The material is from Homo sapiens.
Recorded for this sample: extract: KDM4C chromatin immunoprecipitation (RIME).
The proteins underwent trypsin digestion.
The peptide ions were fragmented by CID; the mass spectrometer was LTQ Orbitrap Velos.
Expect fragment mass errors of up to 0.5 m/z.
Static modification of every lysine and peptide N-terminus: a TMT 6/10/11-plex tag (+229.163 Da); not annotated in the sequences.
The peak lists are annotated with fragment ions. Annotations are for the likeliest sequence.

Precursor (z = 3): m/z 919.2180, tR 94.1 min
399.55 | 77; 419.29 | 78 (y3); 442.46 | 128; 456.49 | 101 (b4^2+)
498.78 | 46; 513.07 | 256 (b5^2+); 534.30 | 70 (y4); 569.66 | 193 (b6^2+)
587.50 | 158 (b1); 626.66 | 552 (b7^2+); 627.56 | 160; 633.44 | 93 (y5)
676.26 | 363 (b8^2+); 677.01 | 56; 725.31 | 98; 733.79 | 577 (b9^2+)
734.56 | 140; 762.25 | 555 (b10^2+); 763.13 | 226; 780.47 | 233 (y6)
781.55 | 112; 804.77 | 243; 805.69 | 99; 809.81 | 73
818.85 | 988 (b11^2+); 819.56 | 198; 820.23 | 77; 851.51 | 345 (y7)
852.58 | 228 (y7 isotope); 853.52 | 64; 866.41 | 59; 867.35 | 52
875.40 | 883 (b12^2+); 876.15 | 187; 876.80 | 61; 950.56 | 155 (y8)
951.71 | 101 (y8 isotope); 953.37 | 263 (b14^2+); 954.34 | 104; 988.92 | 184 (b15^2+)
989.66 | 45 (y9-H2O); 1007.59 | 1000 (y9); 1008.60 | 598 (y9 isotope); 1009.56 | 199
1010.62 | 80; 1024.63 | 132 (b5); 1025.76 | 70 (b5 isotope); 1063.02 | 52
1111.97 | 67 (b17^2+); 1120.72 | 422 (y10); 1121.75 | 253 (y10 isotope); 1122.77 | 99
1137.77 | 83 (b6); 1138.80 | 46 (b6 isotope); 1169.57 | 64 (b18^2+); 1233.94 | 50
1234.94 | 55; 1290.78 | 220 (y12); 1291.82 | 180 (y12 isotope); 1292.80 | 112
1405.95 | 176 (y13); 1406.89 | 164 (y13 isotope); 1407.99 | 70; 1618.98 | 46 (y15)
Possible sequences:
* KPNLILNVDGLIGVAFVDMLR, probability 99%
Monoisotopic mass: 2754.6236 Da
Share of listed intensity explained: 77%
Bond coverage: 16 of 20
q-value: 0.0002
Protein's organism: Homo sapiens
Neutral mass: 2754.632 Da
Order not shown by the fragments: P2-L4, M19-R21